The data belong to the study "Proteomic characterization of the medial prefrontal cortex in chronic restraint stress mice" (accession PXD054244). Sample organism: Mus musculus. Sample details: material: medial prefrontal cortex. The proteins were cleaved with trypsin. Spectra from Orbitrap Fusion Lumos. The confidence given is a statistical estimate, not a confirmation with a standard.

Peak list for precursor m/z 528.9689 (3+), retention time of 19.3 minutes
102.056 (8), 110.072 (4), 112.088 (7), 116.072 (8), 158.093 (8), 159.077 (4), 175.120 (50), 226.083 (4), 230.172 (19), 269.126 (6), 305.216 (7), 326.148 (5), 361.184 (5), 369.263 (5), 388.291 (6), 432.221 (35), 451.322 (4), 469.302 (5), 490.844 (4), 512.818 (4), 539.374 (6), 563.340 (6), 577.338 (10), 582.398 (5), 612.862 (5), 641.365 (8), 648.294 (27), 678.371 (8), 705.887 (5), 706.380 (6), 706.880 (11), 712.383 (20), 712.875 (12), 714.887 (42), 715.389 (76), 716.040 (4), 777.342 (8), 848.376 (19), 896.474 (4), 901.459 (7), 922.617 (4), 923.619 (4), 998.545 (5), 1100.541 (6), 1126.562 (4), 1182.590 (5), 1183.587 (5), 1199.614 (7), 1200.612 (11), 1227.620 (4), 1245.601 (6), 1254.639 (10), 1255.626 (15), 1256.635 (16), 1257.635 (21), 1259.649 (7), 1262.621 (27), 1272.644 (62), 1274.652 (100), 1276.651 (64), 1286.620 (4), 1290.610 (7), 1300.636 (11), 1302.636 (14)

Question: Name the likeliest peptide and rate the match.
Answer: (+304.21)-K(+304.21)AESEAGER
Conf.: 99%

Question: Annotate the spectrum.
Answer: 102.056 [immonium E], 112.088 [immonium R-NH3], 158.093 [y1-NH3+], 175.120 [y1+], 305.216 [cleaved tag], 361.184 [y3+], 369.263 [b1++], 432.221 [y4+], 469.302 [b3++], 512.818 [b4++], 577.338 [b5++], 612.862 [b6++], 641.365 [b7++], 648.294 [y6+], 705.887 [b8++], 777.342 [y7+], 848.376 [y8+]

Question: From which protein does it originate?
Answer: Sorbin and SH3 domain containing 1 (Sorbs1, A0A5F8MPJ2), residues 1028 to 1036.

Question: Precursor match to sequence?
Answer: Against the calculated m/z of 528.9661, the error is +5.3 ppm.

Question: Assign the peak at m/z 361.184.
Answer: The ion at m/z 361.184 is y3+, corresponding to the last 3 residues (GER), charge 1+.

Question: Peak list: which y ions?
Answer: y1, y3, y4, y6, y7 and y8.